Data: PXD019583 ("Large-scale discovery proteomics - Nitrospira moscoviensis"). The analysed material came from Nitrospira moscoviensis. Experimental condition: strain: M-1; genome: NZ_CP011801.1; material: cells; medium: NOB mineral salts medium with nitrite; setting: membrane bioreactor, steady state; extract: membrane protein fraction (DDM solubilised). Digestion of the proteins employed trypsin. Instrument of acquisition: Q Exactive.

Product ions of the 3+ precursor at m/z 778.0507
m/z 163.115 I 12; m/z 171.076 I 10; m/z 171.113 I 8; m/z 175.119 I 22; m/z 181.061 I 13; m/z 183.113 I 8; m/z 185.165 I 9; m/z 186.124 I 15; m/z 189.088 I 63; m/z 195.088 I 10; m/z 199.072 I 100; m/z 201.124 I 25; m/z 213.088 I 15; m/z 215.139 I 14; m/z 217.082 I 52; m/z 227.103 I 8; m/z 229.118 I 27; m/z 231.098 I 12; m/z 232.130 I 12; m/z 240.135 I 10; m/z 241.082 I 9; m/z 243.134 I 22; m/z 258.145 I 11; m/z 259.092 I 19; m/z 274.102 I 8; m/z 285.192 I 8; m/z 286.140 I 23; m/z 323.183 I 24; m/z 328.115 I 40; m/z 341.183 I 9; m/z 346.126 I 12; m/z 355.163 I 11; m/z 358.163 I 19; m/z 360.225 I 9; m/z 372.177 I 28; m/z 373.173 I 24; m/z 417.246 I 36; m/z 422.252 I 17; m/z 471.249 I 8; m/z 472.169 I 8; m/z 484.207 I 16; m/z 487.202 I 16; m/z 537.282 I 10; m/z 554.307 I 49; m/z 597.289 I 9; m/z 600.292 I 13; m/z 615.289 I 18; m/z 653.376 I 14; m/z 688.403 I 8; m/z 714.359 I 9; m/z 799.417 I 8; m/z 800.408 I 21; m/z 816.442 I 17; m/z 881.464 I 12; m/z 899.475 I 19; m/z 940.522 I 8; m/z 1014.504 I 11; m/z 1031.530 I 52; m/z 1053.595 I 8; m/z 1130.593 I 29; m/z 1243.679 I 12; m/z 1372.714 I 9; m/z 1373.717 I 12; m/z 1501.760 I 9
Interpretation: DTESGLDLEELVSQYVHGKVN
Assignment confidence: near certain, 99%
Alternatives: none
Mods: none
Calculated monoisotopic mass: 2331.1230 Da
Precursor mass error: +3.1 ppm
Share of listed intensity explained: 79%
Bond coverage: 13 of 20
From protein: Putative ABC transporter, periplasmic binding component, ATP-dependent toluene efflux transporter (yrbD, A0A0K2G8H8)
Position in protein: 127-147
Taxon: Nitrospira moscoviensis
Order not shown by the fragments: D1-T2, S4-L8, S13-Q14, V20-N21
Annotated peaks: 232.130 is y2+ +VN, 360.225 is y3+ +K, 417.246 is y4+ +G, 554.307 is y5+ +H, 653.376 is y6+ +V, 816.442 is y7+ +Y, 1031.530 is y9+ +SQ, 1130.593 is y10+ +V, 1243.679 is y11+ +L, 1372.714 is y12+ +E, 1501.760 is y13+ +E, 217.082 is b2+ +DT, 346.126 is b3+ +E, 537.282 is y5-NH3+, 799.417 is y7-NH3+, 1014.504 is y9-NH3+, 199.072 is b2-H2O+, 328.115 is b3-H2O+, 472.169 is b5-H2O+, 189.088 is a2+, 171.113 is int. GL, 186.124 is int. GK, 195.088 is int. HG, 201.124 is int. LD-CO, 213.088 is int. TE-H2O, 215.139 is int. LE-CO, 229.118 is int. LD, 231.098 is int. TE, 240.135 is int. SGL-H2O, 241.082 is int. EE-H2O, 243.134 is int. LE, 258.145 is int. SGL, 259.092 is int. EE, 274.102 is int. ESG, 285.192 is int. GKV, 286.140 is int. GLD, 323.183 is int. HGK, 358.163 is int. DLE, 372.177 is int. LEE, 373.173 is int. SGLD, 422.252 is int. VHGK, 471.249 is int. LDLE, 487.202 is int. DLEE, 1373.717 is y12+ iso1